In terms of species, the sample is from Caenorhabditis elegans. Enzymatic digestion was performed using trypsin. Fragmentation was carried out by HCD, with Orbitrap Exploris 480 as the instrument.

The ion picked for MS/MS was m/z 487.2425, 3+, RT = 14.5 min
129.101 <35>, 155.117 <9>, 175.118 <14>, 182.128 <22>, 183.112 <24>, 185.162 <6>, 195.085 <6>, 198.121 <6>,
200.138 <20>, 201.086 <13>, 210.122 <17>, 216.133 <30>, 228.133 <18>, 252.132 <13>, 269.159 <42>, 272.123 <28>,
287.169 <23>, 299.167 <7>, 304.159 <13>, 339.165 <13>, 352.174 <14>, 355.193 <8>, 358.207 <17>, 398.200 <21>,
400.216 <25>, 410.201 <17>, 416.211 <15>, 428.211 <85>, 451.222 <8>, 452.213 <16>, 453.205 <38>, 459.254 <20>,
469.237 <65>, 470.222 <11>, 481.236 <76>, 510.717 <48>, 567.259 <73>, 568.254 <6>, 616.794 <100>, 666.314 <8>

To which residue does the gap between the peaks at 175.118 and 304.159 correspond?
They sit 129.041 apart, and that matches glutamate (E) (residue mass 129.043).

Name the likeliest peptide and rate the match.
QVVLDSDRNEER
How sure: very high

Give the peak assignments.
175.118: y1
200.138: a2
210.122: b2-H2O
228.133: b2
304.159: y2
352.174: y5^2+
453.205: y7^2+
481.236: parent-H2O^3+
510.717: y8^2+
567.259: y9^2+
616.794: y10^2+

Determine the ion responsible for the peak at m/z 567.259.
It is y9^2+ at m/z 567.259: the last 9 residues (LDSDRNEER), charge 2+.